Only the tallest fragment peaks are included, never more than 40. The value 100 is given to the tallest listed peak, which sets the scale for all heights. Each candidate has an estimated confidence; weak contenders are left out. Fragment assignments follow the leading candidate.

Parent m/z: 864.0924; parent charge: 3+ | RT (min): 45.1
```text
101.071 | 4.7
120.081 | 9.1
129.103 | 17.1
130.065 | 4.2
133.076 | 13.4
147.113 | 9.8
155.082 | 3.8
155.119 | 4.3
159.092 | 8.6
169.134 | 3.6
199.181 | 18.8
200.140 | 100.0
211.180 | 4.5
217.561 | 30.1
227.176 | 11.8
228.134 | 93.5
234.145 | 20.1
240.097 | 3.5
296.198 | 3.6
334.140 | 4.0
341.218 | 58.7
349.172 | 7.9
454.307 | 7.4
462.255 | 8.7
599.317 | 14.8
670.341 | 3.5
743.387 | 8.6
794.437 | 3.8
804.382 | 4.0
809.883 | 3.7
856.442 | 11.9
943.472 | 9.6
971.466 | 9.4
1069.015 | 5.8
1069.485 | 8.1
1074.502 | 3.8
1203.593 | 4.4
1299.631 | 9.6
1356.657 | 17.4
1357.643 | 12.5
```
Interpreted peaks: 101.071 [Q immonium]; 120.081 [F immonium]; 129.103 [y1-H2O]; 147.113 [y1]; 155.082 [GP internal]; 159.092 [W immonium]; 199.181 [LL-CO internal]; 200.140 [a2]; 227.176 [LL internal]; 228.134 [b2]; 234.145 [y2]; 334.140 [FDA internal]; 341.218 [b3]; 349.172 [y3]; 454.307 [b4]; 462.255 [y4]; 599.317 [y5]; 856.442 [y8]; 943.472 [y9]; 1299.631 [y12]; 1356.657 [y13]
Proposed sequence: [+57.0215]-GLLIFDASSSWGPQMSASVHLDSK
Probability correct: 75%

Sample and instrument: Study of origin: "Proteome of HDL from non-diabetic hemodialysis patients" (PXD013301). Sample organism: Homo sapiens. Experimental condition: material: HDL from plasma; clinical group: hemodialysis, non-diabetic. Digest: trypsin. What were the spectra measured on? Q Exactive.